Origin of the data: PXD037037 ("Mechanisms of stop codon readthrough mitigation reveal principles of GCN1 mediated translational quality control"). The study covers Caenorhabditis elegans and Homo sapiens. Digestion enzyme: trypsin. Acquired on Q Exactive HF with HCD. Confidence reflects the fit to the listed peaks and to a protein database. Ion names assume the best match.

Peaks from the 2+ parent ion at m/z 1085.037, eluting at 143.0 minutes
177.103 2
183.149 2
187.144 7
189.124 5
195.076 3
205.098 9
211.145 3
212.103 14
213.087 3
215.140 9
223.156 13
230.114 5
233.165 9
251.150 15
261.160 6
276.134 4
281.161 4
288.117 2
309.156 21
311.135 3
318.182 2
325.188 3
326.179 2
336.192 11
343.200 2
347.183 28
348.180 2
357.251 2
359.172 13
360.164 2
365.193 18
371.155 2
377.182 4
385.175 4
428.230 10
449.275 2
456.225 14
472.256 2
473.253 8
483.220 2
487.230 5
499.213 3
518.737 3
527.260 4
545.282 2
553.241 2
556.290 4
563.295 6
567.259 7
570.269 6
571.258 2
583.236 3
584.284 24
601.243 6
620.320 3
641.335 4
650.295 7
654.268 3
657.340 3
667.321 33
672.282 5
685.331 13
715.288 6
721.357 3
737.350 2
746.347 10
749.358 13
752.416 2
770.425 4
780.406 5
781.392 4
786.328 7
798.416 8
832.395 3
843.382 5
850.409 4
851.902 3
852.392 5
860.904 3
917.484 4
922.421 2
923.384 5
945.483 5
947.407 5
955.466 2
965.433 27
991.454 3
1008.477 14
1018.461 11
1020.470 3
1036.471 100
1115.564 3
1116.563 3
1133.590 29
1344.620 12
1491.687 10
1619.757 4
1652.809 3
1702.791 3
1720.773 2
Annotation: [(177.103, "int. FG-CO"), (187.144, "int. TL-CO"), (189.124, "y2"), (205.098, "int. FG"), (212.103, "int. NP"), (215.140, "int. TL"), (223.156, "a2"), (230.114, "int. QT"), (233.165, "int. LF-CO"), (251.150, "b2"), (261.160, "int. LF"), (276.134, "int. FQ"), (288.117, "int. TGE"), (309.156, "int. PPN"), (318.182, "y3-H2O"), (325.188, "int. INP"), (336.192, "y3"), (343.200, "int. QTL"), (347.183, "b3-H2O"), (359.172, "int. PNF"), (365.193, "b3"), (377.182, "int. FQT"), (385.175, "int. PTGE"), (449.275, "y4"), (456.225, "int. PPNF"), (487.230, "int. PNFQ"), (518.737, "b10^2"), (545.282, "b5-H2O"), (563.295, "b5"), (567.259, "b11^2"), (584.284, "int. PPNFQ"), (601.243, "int. PTGETD"), (620.320, "b6"), (685.331, "int. PPNFQT"), (746.347, "b14^2"), (749.358, "b7"), (832.395, "b8-H2O"), (850.409, "b8"), (851.902, "b16-H2O^2"), (852.392, "b16-NH3^2"), (860.904, "b16^2"), (965.433, "b9"), (1008.477, "a10"), (1018.461, "b10-H2O"), (1036.471, "b10"), (1116.563, "y10-NH3"), (1133.590, "y10"), (1344.620, "b13"), (1491.687, "b14"), (1619.757, "b15"), (1702.791, "b16-H2O")]
Proposed sequence: HINPTGETDAPPNFQTLFGI
ID confidence: 99%
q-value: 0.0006 | From protein: Nematode cuticle collagen N-terminal domain-containing protein (col-140, Q19813) | Measured neutral mass: 2168.059 Da | Order not shown by the fragments: H1-I2, P4-T5, P12-N13, G19-I20